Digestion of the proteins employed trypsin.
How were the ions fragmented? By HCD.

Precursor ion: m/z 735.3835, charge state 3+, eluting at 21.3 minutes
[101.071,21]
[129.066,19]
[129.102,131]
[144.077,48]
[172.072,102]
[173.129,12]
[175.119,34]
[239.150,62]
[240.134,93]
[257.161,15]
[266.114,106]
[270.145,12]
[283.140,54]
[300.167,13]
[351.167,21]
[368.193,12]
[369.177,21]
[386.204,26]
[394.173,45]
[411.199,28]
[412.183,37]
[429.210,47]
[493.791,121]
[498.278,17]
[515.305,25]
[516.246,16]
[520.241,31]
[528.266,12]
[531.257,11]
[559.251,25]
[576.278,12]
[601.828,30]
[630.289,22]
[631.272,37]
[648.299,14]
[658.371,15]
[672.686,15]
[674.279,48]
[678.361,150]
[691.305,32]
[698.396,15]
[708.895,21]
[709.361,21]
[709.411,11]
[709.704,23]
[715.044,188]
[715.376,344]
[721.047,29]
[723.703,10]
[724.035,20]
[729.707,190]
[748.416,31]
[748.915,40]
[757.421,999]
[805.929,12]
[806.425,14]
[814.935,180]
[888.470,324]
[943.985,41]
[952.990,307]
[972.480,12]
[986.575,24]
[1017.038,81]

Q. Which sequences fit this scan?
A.
1. (carb)-QKEFDPTITDASLSLPSRR | 99%

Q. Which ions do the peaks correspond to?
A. 757.421 y_14²⁺ | 888.470 y_16²⁺ | 952.990 y_17²⁺ | 729.707 prec-NH3³⁺ | 814.935 y_15²⁺ | 678.361 y_18³⁺ | 493.791 y_9²⁺ | 172.072 b_1 | 1017.038 y_18²⁺ | 283.140 b_2-NH3 | 674.279 b_5-NH3 | 144.077 a_1 | 429.210 b_3 | 943.985 y_17-H2O²⁺ | 748.915 y_14-NH3²⁺ | 412.183 b_3-NH3 | 175.119 y_1 | 691.305 b_5 | 520.241 KEFD internal | 748.416 y_14-H2O²⁺ | 601.828 y_11²⁺ | 411.199 b_3-H2O | 559.251 b_4-NH3 | 515.305 y_4 | 986.575 y_9 | 708.895 y_13²⁺ | 101.071 imm Q | 498.278 y_4-NH3 | 698.396 y_6-NH3 | 658.371 y_12²⁺ | 806.425 y_15-NH3²⁺ | 300.167 b_2 | 576.278 b_4 | 528.266 PTITD internal | 805.929 y_15-H2O²⁺